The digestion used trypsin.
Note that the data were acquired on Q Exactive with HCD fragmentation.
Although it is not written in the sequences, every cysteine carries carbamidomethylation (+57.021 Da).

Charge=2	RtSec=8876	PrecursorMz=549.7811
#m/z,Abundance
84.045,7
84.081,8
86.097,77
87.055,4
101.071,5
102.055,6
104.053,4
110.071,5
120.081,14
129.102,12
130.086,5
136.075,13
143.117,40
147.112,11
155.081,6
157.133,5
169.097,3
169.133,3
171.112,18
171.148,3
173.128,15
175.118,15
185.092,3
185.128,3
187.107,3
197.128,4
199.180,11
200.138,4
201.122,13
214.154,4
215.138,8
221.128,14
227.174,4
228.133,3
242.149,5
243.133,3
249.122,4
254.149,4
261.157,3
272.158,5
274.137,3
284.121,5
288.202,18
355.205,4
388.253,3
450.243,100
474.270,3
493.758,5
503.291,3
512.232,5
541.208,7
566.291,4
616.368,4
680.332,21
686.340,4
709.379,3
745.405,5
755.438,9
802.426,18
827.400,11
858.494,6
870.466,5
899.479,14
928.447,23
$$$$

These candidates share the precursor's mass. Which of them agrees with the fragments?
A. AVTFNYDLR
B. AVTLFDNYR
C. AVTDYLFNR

A
Matching b and y ions: 8 for A, 5 for B and 5 for C.

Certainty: near certain, 99%
Interpreted peaks: 175.118: y1+ | 288.202: y2+ | 566.291: y4+ | 680.332: y5+ | 827.400: y6+ | 928.447: y7+ | 171.112: b2+ | 272.158: b3+ | 254.149: b3-H2O+ | 143.117: a2+ | 173.128: int VT-CO | 201.122: int VT | 221.128: int TF-CO | 249.122: int TF | 86.097: immonium L/I | 87.055: immonium N | 120.081: immonium F | 136.075: immonium Y